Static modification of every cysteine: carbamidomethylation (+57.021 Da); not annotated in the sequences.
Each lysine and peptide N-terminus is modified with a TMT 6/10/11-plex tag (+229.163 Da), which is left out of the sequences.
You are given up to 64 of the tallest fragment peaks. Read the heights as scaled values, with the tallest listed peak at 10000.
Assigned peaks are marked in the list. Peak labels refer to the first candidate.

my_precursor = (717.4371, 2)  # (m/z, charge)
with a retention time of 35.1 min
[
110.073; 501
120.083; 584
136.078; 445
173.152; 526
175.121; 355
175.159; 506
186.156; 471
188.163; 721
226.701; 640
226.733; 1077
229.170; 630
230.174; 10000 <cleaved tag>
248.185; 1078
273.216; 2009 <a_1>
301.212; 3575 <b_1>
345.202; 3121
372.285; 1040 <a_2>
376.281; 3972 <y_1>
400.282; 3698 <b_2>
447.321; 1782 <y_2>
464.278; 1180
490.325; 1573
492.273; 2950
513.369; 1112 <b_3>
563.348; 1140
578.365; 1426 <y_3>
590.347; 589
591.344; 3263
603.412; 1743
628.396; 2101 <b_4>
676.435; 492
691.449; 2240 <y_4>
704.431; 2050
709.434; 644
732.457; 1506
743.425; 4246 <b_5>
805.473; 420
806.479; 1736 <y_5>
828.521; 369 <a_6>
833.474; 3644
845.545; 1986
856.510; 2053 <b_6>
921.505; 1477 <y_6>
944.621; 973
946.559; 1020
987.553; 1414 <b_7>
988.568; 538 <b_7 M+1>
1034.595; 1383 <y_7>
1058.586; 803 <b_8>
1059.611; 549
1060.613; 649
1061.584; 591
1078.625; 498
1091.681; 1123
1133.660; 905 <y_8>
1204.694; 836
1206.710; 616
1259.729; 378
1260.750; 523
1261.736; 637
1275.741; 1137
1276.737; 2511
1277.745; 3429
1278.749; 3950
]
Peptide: AVIDDLMAK
Confidence in the match: 0.99
Modified residues: only the fixed ones
Calculated monoisotopic mass: 1432.8365 Da
Precursor mass error: +16.1 ppm
Share of listed intensity explained: 47%
Order not shown by the fragments: none

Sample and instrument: The material is from Arabidopsis thaliana. Sample details: material: whole seedlings. The digesting enzyme was trypsin. MS/MS on Q Exactive, fragmentation by HCD.